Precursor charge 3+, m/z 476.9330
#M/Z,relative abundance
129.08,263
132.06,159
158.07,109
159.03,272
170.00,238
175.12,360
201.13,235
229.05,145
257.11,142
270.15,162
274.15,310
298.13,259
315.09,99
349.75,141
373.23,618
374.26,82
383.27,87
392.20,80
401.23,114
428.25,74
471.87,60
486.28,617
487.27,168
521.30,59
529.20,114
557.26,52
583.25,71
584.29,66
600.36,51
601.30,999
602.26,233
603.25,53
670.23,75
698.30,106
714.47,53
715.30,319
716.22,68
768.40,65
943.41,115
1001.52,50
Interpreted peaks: y1 +R at 175.12, y2 +V at 274.15, y3 +V at 373.23, y4 +L at 486.28, y5 +D at 601.30, y6 +I at 714.47, y9 +GDD at 1001.52, b2 +WK at 315.09, b3 +L at 428.25, b5 +GD at 600.36, b6 +D at 715.30, b8 +ID at 943.41, b9²⁺ +L at 529.20, y2-NH3 at 257.11, b2-NH3 at 298.13, b6-NH3 at 698.30, y1-NH3 or b2²⁺ at 158.07, immonium W at 159.03, y3 M+1 at 374.26, y4 M+1 at 487.27, y5 M+1 at 602.26, b6 M+1 at 716.22
Top candidate: WKLGDDIDLVVR
Probability correct: 99%
Next best: none in contention
Chemical formula: C65H105N17O19
Share of listed intensity explained: 71%
Bond coverage: 9 of 11
Taxon: Xenopus laevis
Neutral mass: 1427.777 Da
Stretches of unproven order: W1-K2, G4-D5

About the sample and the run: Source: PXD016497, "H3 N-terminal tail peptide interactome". The sample derives from Xenopus laevis. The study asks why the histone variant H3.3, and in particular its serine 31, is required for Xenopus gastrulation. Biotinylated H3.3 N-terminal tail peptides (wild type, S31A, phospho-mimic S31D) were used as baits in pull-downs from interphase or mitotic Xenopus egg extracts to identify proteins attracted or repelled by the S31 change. Conditions of this sample: material: egg extract; extract: biotinylated H3.3 N-terminal tail peptide pull-down, streptavidin beads. Digestion: trypsin. Acquisition: HCD on Orbitrap Fusion. Low-resolution MS/MS; allow 0.5 m/z on fragment masses.